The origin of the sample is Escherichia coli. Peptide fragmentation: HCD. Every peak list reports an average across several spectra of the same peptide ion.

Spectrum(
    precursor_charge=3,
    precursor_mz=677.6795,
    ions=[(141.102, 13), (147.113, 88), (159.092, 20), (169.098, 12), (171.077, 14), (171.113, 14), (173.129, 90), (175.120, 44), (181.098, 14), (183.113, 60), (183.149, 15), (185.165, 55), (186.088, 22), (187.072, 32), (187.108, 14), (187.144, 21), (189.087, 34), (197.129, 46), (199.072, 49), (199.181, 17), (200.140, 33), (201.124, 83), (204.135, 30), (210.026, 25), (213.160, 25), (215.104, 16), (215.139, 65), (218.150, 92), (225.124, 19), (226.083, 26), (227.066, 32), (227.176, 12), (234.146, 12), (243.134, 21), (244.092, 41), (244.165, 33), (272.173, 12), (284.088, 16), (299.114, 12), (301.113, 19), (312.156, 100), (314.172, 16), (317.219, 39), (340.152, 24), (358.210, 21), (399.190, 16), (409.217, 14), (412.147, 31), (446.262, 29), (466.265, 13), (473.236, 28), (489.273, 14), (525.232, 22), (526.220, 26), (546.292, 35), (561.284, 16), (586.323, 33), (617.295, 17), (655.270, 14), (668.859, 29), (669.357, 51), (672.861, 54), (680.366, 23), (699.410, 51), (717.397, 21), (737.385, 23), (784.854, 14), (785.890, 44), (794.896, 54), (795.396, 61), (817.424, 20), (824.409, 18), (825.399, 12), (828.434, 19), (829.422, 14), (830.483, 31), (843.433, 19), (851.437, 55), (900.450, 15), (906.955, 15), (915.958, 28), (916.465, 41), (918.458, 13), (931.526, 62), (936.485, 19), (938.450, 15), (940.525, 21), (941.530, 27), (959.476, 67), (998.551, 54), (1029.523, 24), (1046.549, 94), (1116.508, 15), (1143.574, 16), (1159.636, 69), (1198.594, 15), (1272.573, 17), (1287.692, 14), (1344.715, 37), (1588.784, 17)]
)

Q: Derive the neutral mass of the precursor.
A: Applying (m/z − 1.00728) × 3 yields 2030.017 Da.

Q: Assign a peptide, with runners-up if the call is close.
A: ISELS[Formyl]EGQIDTLRDEVAK
Conf.: near certain

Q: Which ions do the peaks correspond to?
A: 147.11 = y1+ | 171.11 = int(VA) | 173.13 = a2+ | 183.11 = b2-H2O+ | 186.09 = int(GQ) | 187.07 = int(EG) | 187.14 = int(TL-CO) | 197.13 = int(TL-H2O) | 200.14 = y2-H2O+ | 201.12 = b2+ | 215.14 = int(TL) | 218.15 = y2+ | 225.12 = int(EL-H2O) | 243.13 = int(EL) | 312.16 = b3-H2O+ | 317.22 = y3+ | 446.26 = y4+ | 466.27 = y8++ | 561.28 = y5+ | 672.86 = y12++ | 717.40 = y6+ | 737.39 = y13++ | 785.89 = y14-H2O++ | 794.90 = y14++ | 795.40 = y14++ isotope | 830.48 = y7+ | 851.44 = y15++ | 906.96 = y16-H2O++ | 915.96 = y16++ | 916.47 = y16++ isotope | 931.53 = y8+ | 959.48 = y17++ | 1029.52 = y9-NH3+ | 1046.55 = y9+ | 1159.64 = y10+ | 1287.69 = y11+ | 1344.72 = y12+ | 1588.78 = y14+